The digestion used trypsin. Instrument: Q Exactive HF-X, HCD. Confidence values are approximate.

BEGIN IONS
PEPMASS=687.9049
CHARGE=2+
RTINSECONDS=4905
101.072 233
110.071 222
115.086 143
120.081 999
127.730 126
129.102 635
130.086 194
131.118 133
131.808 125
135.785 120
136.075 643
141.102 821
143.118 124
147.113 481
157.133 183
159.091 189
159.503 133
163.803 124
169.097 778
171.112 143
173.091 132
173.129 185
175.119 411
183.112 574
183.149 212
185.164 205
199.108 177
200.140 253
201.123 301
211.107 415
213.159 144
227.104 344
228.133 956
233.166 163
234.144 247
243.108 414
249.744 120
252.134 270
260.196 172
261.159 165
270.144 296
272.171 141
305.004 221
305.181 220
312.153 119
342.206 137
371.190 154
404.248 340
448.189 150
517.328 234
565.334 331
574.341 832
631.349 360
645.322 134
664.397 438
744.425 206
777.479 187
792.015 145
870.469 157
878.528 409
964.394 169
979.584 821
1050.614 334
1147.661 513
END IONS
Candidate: LNPATTLFIVASK
ID confidence: 99%
Other candidates: none close
Elemental formula: C64H107N15O18; Monoisotopic mass: 1373.7919 Da; Cleavages seen: 12 of 12; Precursor neutral mass: 1373.795 Da; Order not fixed by the main ion series: none
Peak identities: 147.113 y1 | 234.144 y2 | 305.181 y3 | 404.248 y4 | 517.328 y5 | 664.397 y6 | 777.479 y7 | 878.528 y8 | 979.584 y9 | 1050.614 y10 | 1147.661 y11 | 574.341 y11(2+) | 631.349 y12(2+) | 228.133 b2 | 129.102 y1-18 | 130.086 y1-17 | 565.334 y11-18(2+) | 211.107 b2-17 | 200.140 a2 | 141.102 PA-28 internal | 143.118 VA-28 internal | 169.097 PA internal | 171.112 VA internal | 173.091 AT internal | 185.164 IV-28 internal | 213.159 IV internal | 252.134 PAT-18 internal | 261.159 LF internal | 270.144 PAT internal | 371.190 PATT internal | 120.081 imm F